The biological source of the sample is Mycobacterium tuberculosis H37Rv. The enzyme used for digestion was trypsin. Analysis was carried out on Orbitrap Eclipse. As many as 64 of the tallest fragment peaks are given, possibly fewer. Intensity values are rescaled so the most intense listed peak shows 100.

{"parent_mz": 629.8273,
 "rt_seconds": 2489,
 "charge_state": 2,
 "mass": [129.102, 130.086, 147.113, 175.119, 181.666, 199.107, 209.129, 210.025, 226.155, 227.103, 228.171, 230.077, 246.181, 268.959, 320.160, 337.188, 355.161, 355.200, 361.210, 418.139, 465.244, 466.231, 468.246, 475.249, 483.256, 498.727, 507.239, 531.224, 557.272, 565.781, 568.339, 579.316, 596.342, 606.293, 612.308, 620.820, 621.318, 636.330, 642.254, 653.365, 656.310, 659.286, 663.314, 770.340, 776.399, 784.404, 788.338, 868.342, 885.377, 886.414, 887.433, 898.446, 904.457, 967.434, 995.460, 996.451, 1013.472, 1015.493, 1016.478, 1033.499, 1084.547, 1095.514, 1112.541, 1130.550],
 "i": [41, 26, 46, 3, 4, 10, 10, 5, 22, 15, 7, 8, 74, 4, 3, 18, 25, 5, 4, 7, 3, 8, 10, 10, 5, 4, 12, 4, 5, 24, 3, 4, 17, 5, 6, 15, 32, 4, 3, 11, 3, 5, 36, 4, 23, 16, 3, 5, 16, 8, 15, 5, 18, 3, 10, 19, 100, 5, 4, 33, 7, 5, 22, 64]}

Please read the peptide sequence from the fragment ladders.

Precursor m/z = 629.8273, charge = 2+, neutral mass = 1257.640 Da.

Here is the y series, read from the C-terminus and starting from water plus a proton (19.018):
y1 147.113: +128.095 = K
y2 246.181: +99.068 = V
y3 361.210: +115.029 = D
y4 475.249: +114.039 = N
y5 606.293: +131.044 = M
y6 663.314: +57.021 = G
y7 776.399: +113.085 = L/I
y8 904.457: +128.058 = Q
y9 1033.499: +129.042 = E
y10 1130.550: +97.051 = P
From the final y ion to the full peptide (MH+): 128.10 = K

The b ladder begins at 1.007 (a proton) and is read from the N-terminus:
b2 226.155: +225.148 = a gap that could be K + P
b3 355.200: +129.045 = E
b4 483.256: +128.056 = Q
b5 596.342: +113.086 = L/I
b6 653.365: +57.023 = G
b7 784.404: +131.039 = M
b8 898.446: +114.042 = N
b9 1013.472: +115.026 = D
b10 1112.541: +99.069 = V
Whole peptide (MH+, less water) minus the last b ion: 128.10 = K

It matches KPEQLGMNDVK, which is 1257.639 Da by calculation. The steps do not tell L from I, so the letters chosen there are not shown by the ladders.

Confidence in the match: high
Matched peaks: y1-H2O (129.102), y1-NH3 (130.086), y1 (147.113), internal PE-CO (199.107), b2-NH3 (209.129), b2 (226.155), internal PE (227.103), y2-H2O (228.171), internal ND (230.077), y2 (246.181), b3-H2O (337.188), internal PEQ (355.161), b3 (355.200), y3 (361.210), internal GMND (418.139), b4-H2O (465.244), b4-NH3 (466.231), internal PEQL (468.246), y4 (475.249), b4 (483.256), b9-NH3^2 (498.727), b9^2 (507.239), y10-NH3^2 (557.272), y10^2 (565.781), b5-NH3 (579.316), b5 (596.342), y5 (606.293), p-H2O^2 (620.820), p-NH3^2 (621.318), b6-NH3 (636.330), b6 (653.365), internal PEQLGM (656.310), y6 (663.314), y7 (776.399), b7 (784.404), y8-NH3 (887.433), b8 (898.446), y8 (904.457), b9-H2O (995.460), b9-NH3 (996.451), b9 (1013.472), y9-H2O (1015.493), y9-NH3 (1016.478), y9 (1033.499), a10 (1084.547), b10-NH3 (1095.514), b10 (1112.541), y10 (1130.550)